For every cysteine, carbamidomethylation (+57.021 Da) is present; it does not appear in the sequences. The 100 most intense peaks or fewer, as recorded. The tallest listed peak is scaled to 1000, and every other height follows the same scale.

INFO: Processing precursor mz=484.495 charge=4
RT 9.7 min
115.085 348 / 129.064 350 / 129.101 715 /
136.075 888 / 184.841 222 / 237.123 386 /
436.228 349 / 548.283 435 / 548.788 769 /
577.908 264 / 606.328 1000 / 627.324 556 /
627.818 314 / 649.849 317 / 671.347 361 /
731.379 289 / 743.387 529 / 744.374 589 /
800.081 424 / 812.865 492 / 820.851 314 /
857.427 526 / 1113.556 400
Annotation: 436.23 [y3 +NFR] | 606.33 [y5 +GI] | 743.39 [y6 +H] | 857.43 [y7 +N] | 129.06 [b2 +AG] | 136.08 [imm Y]
Call: AGN(deam)STYARQKNHGINFR
P(correct): 0.45
Close rivals: AGNSTYARQ(deam)KNHGINFR [0.35]; AGNSTYARQKN(deam)HGINFR [0.10]
Protein match: Ribulose bisphosphate carboxylase large chain (rbcL, Q9TK52); Position in protein: 299-315; Observed mass: 1933.951 Da

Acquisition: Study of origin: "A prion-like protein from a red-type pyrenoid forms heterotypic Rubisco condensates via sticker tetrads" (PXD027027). The biological source of the sample is Phaeodactylum tricornutum CCAP 1055/1. Sample conditions: strain: CCAP 1055/1; material: cells, soluble lysate fraction; extract: anti-Rubisco co-immunoprecipitation; treatment: DSP crosslinking. Proteins were cut into peptides with trypsin. Measured on Q Exactive (HCD).